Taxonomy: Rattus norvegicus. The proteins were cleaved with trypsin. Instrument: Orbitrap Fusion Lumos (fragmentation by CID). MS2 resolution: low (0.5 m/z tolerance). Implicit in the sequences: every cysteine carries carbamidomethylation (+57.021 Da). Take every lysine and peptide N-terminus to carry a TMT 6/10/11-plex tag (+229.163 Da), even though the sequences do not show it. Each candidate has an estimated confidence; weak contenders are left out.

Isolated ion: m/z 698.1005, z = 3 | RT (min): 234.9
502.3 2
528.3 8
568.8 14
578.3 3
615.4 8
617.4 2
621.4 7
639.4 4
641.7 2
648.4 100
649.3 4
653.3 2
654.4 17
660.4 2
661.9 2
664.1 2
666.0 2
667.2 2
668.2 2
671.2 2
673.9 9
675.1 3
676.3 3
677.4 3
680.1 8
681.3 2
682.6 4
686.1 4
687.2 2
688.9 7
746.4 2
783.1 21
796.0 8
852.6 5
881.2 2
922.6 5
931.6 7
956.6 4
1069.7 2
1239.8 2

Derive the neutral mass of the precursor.
2091.280 Da. Working: subtract the proton mass 1.00728 from the m/z, then multiply by 3.

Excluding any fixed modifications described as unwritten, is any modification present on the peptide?
No.

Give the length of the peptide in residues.
16 amino acid residues.

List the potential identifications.
QGIPGPKPLPFLGTVL (prob. 99%)

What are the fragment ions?
502.3 [y5]; 746.4 [y7]; 956.6 [y9]; 783.1 [y13^2]; 528.3 [b3]; 568.8 [b7^2]; 617.4 [b8^2]; 673.9 [b9^2]; 796.0 [b11^2]; 852.6 [b12^2]; 881.2 [b13^2]; 931.6 [b14^2]; 648.4 [y10-18^2]; 654.4 [a5]